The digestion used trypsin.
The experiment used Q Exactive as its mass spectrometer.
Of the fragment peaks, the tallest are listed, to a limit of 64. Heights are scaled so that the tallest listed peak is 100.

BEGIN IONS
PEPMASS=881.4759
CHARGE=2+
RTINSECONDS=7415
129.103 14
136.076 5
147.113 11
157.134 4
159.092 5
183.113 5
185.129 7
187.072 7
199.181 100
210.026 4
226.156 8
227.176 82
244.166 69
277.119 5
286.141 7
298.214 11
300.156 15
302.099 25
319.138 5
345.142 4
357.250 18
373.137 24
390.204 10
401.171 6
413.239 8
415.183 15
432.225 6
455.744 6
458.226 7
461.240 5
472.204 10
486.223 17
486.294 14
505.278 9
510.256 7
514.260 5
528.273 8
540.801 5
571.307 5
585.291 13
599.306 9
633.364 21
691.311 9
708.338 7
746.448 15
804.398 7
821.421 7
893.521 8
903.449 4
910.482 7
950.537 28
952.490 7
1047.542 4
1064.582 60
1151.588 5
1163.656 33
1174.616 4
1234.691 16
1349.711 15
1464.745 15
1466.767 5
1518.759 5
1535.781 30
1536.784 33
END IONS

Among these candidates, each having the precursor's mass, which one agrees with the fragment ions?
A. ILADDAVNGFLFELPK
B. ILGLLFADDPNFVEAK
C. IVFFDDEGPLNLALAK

A, namely ILADDAVNGFLFELPK.

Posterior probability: 99%
Peak assignments: 199.181 (a2), 227.176 (b2), 244.166 (y2), 1064.582 (y9), 1536.784 (y14 M+1), 1163.656 (y10), 1535.781 (y14), 950.537 (y8), 302.099 (internal ADD), 373.137 (internal ADDA), 633.364 (y5), 357.250 (y3), 1234.691 (y11), 1464.745 (y13), 746.448 (y6), 415.183 (internal LADD), 1349.711 (y12), 300.156 (internal LAD), 129.103 (y1-H2O), 486.294 (y4), 147.113 (y1), 298.214 (b3), 390.204 (internal LFE), 599.306 (b6), 893.521 (y7), 528.273 (b5), 413.239 (b4), 226.156 (y2-H2O), 185.129 (internal LA), 286.141 (internal DAV), 510.256 (b5-H2O), 187.072 (internal AD), 401.171 (internal DDAV), 432.225 (internal NGFL), 277.119 (internal FE), 157.134 (internal LA-CO)